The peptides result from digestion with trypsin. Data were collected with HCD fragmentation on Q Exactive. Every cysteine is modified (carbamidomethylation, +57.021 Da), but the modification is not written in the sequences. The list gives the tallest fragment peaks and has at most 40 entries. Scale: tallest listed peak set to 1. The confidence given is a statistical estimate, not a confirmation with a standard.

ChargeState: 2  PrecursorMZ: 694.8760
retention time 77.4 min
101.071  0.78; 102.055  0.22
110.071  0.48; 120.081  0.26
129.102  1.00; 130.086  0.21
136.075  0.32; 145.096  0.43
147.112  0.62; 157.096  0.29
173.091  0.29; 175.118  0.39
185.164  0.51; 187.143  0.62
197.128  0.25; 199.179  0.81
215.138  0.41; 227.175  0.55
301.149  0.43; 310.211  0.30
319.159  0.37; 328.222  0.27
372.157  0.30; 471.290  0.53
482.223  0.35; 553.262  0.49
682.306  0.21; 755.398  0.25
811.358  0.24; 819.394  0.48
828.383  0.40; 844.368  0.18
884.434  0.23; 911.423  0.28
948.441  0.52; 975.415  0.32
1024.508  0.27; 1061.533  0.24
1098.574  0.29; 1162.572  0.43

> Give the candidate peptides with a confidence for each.
ILTLESM(ox)NPQVK, confident

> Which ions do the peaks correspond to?
101.07 → imm(Q)
102.06 → imm(E)
129.10 → y1-H2O
130.09 → y1-NH3
147.11 → y1
199.18 → a2
227.18 → b2
310.21 → b3-H2O
328.22 → b3
471.29 → y4
755.40 → y7-CH4SO
819.39 → y7
948.44 → y8
1061.53 → y9
1098.57 → y10-CH4SO
1162.57 → y10
Probably co-isolated: TAQIM(ox)FQAYGDK, 2+, precursor 694.83. Ions: b2 173.09, b3 301.15, y3 319.16, y4 482.22, y5 553.26, y7 828.38, y8 975.42